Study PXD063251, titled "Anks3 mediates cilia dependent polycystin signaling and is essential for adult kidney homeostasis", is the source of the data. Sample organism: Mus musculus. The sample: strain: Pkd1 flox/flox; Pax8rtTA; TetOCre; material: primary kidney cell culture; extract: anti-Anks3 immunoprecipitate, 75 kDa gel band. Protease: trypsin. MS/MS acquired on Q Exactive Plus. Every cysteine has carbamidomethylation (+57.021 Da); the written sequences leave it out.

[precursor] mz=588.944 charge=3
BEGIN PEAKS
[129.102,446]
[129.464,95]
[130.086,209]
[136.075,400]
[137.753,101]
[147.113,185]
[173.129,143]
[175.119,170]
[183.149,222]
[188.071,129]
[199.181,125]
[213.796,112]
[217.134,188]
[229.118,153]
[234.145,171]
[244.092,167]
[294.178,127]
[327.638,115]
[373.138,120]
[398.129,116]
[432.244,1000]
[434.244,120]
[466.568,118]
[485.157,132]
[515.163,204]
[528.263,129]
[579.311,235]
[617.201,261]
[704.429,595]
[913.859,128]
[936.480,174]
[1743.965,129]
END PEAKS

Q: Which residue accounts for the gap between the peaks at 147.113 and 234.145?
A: The gap comes to 87.032. The residue that fits is serine (S), residue mass 87.032.

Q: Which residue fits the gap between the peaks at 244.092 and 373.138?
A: Delta = 129.046; match: glutamate (E) (residue mass 129.043).

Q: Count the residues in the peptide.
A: Number of residues: 15.

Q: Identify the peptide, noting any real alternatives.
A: NEEEDIVEDLFPTSK [99%]

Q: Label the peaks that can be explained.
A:
129.102  y1-H2O
130.086  y1-NH3
147.113  y1
234.145  y2
244.092  b2
373.138  b3
432.244  y4
485.157  b4-NH3
579.311  y5
617.201  b5
936.480  y8

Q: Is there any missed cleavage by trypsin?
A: Zero missed sites.

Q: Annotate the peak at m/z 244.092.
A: Assignment for m/z 244.092: b2, i.e. the first 2 residues (NE), charge 1+.

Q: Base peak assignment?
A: The ion at m/z 432.244 is y4, corresponding to the last 4 residues (PTSK), charge 1+.